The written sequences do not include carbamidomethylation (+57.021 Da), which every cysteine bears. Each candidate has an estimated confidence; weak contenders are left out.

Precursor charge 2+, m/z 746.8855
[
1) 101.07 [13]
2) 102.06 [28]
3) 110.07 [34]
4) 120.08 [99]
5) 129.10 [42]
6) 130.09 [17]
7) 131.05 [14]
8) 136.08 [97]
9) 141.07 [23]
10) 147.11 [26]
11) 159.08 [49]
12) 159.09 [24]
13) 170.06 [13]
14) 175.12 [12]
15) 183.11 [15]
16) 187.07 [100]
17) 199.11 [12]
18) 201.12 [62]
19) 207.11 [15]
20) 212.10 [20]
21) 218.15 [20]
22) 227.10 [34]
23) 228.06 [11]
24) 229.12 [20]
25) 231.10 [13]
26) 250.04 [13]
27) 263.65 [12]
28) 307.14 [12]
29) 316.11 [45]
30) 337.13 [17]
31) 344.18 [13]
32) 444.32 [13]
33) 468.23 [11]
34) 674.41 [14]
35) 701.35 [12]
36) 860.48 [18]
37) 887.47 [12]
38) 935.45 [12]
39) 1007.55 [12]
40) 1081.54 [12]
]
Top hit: GEEVAFWTELLAK
Confidence: 99%
Modified residues: none
Error: -3.0 ppm
Share of listed intensity explained: 59%
Cleavages seen: 8 of 12
Measured neutral mass: 1491.756 Da
Ion assignments: b2 (187.07) | F immonium (120.08) | y2-NH3 (201.12) | a2 (159.08) | b3 (316.11) | y1-H2O (129.10) | E immonium (102.06) | y1 (147.11) | W immonium (159.09) | internal EV (229.12) | y2 (218.15) | y7 (860.48) | y1-NH3 (130.09) | y6 (674.41) | y4 (444.32) | internal TEL (344.18) | internal TE (231.10) | y8 (1007.55)

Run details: The specimen is from Rattus norvegicus. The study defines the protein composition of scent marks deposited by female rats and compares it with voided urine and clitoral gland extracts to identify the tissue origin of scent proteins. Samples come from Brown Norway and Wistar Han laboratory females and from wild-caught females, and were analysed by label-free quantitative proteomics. Sample details: method: nanoLC-MS/MS, data-dependent acquisition, label-free. The peptides result from digestion with trypsin.